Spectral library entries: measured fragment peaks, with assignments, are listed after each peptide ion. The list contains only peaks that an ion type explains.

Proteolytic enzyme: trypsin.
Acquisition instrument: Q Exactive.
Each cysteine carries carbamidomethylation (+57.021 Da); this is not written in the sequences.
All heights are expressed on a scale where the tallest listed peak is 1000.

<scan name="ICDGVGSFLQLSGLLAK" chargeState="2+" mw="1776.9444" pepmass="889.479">
<mzs>120.081 129.102 130.086 147.112 218.150 272.124 274.122 276.065 331.232 333.087 389.148 432.155 446.171 588.371 701.456 829.506 942.594 1089.663 1176.687 1233.716 1504.823</mzs>
<intensities>96 90 67 110 240 83 393 350 94 422 131 297 255 380 217 108 245 288 123 1000 282</intensities>
<assignment>"imm F" "y1-H2O" "y1-NH3" "y1" "y2" "int. DGV" "b2" "int. CD" "y3" "int. CDG" "b3" "int. CDGV" "b4" "y6" "y7" "y8" "y9" "y10" "y11" "y12" "y15"</assignment>
</scan>
Confidence: 99%